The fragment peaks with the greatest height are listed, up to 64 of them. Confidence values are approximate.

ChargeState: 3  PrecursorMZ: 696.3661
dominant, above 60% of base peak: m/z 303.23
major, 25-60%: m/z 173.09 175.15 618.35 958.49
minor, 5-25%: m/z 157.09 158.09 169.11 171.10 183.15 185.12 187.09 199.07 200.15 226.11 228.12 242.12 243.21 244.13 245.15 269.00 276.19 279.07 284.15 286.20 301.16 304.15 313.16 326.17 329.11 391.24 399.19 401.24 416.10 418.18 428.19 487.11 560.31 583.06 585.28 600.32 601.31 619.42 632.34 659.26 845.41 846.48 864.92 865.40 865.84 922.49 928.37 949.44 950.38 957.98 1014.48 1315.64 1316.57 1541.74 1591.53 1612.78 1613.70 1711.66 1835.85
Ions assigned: 303.23 is y(2) | 175.15 is y(1) | 173.09 is b(2) | 958.49 is y(19) 2+ | 618.35 is y(5) | 922.49 is y(18) 2+ | 845.41 is y(7) | 864.92 is y(17) 2+ | 418.18 is y(3) or a(5) | 286.20 is y(2)-NH3 | 659.26 is b(7) | 846.48 is y(7) isotope | 244.13 is b(3) | 601.31 is y(5)-NH3 or y(12)-NH3 2+ | 1315.64 is y(13) | 600.32 is y(5)-H2O | 157.09 is y(1)-H2O | 619.42 is y(5) isotope | 401.24 is y(3)-NH3 | 226.11 is b(3)-H2O | 1316.57 is y(13) isotope | 428.19 is b(5)-H2O
First choice: TAADSGRLPTGSGANISIDKR
Match probability: 0.99
Alternatives: n/a
Mass error: -0.1 ppm
Bonds covered: 9 of 20
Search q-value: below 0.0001
Neutral mass: 2086.076 Da
Residues whose order the peaks leave open: T1-A2, S5-R7, P9-A14, N15-I16, S17-D19

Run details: Source species: Escherichia coli. Sample details: material: cells. The peptides result from digestion with trypsin. Run on Orbitrap Fusion Lumos. The fragment scans are low resolution (about ±0.5 m/z).